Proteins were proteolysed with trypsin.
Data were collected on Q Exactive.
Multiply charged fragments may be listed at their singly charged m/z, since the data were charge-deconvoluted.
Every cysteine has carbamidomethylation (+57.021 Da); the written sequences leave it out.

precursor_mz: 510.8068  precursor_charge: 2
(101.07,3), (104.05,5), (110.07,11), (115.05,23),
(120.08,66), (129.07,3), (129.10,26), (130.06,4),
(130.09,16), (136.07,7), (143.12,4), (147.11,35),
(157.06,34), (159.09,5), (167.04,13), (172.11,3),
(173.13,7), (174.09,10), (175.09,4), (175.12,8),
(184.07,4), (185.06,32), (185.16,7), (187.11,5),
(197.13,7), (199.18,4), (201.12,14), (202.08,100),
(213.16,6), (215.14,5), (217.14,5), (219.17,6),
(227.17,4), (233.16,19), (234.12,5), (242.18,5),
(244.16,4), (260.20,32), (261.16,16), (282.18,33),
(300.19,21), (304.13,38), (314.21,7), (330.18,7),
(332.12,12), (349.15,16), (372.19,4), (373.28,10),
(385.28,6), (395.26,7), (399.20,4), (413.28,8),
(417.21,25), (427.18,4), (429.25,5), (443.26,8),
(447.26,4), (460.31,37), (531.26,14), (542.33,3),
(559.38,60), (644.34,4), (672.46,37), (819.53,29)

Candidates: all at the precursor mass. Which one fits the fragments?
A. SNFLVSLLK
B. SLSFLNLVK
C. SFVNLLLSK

SNFLVSLLK, choice A.

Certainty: 99%
Marked peaks: immonium F 120.08, y1-H2O 129.10, y1-NH3 130.09, y1 147.11, SL-CO internal 173.13, a2 174.09, b2-H2O 184.07, b2-NH3 185.06, LV-CO internal 185.16, VS internal 187.11, LL-CO internal 199.18, SL internal 201.12, b2 202.08, LV internal 213.16, LL internal 227.17, FL-CO internal 233.16, y2-H2O 242.18, y2 260.20, FL internal 261.16, LVS-H2O internal 282.18, LVS internal 300.19, SLL internal 314.21, b3-NH3 332.12, b3 349.15, y3 373.28, LVSL internal 413.28, FLVS internal 447.26, y4 460.31, y5 559.38, y6 672.46, y7 819.53